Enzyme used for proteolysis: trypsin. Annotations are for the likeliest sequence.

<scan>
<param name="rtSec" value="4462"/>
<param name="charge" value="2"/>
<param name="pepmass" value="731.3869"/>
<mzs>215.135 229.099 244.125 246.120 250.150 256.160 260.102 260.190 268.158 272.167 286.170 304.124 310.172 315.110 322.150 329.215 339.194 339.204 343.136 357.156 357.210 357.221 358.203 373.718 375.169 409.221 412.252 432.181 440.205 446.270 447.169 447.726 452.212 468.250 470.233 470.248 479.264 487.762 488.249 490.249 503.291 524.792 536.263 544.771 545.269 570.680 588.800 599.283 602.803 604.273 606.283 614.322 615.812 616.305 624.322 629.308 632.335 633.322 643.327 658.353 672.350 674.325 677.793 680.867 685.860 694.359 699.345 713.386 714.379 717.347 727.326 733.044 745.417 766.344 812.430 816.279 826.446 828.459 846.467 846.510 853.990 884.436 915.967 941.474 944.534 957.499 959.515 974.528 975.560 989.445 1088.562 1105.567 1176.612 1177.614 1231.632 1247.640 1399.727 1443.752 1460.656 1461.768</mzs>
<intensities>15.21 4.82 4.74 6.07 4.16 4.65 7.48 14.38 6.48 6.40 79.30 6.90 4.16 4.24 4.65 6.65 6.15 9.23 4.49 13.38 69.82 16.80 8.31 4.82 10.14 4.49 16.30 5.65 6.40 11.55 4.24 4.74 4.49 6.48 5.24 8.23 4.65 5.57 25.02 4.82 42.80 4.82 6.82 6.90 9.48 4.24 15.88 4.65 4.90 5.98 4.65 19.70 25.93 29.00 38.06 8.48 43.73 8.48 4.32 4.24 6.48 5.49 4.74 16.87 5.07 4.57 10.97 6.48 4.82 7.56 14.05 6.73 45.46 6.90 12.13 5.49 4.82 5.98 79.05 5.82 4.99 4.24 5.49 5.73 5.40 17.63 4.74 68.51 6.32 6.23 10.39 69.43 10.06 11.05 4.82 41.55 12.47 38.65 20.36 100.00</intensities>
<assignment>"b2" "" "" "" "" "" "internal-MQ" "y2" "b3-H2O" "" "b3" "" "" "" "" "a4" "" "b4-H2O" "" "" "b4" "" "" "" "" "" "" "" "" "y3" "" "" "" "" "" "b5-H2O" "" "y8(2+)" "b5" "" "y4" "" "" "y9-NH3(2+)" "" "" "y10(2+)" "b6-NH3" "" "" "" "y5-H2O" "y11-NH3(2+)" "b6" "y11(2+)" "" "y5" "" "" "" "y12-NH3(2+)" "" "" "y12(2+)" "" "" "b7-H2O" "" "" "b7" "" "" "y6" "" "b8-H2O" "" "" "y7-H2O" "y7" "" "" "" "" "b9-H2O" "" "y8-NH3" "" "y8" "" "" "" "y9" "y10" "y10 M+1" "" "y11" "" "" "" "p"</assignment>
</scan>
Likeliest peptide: TIAAMQTLEGWIK (very strong, 99%)
Mods: none | Molecular formula: C66H108N16O19S | Error: -7.2 ppm | Explained intensity: 69% | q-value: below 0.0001 | Measured neutral mass: 1460.759 Da